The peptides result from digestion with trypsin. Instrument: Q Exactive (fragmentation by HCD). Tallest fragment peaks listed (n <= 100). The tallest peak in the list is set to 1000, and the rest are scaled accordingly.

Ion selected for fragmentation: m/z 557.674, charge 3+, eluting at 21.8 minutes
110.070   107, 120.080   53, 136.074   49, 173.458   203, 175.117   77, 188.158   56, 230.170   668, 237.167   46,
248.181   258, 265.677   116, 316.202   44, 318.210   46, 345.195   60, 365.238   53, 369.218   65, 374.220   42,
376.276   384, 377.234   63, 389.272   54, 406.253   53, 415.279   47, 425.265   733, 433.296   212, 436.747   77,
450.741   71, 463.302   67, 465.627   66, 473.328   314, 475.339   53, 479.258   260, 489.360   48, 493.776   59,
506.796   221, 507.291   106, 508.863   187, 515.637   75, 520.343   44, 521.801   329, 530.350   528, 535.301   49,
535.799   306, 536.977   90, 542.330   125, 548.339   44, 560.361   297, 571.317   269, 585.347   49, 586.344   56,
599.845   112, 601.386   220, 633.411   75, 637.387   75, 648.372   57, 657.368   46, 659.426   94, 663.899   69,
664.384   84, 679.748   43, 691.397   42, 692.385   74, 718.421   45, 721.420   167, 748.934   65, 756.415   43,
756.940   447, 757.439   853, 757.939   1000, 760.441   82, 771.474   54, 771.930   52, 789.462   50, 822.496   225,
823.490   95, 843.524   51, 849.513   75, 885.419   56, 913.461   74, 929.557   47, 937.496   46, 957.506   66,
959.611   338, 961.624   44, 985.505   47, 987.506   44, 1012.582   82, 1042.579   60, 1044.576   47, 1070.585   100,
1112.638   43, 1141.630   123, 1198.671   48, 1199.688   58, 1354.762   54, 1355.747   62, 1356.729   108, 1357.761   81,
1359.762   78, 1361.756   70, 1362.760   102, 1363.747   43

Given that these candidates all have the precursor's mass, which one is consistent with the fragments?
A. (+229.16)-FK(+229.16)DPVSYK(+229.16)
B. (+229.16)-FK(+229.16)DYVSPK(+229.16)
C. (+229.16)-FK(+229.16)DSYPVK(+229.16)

B = (+229.16)-FK(+229.16)DYVSPK(+229.16).

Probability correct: 99%
Peak labels:
m/z 120.080: immonium F
m/z 136.074: immonium Y
m/z 230.170: tag ion
m/z 237.167: y2++
m/z 376.276: y1
m/z 377.234: b1
m/z 425.265: b3++
m/z 473.328: y2
m/z 506.796: b4++
m/z 560.361: y3
m/z 599.845: b6++
m/z 648.372: b7++
m/z 659.426: y4
m/z 822.496: y5
m/z 849.513: b3
m/z 1012.582: b4
m/z 1198.671: b6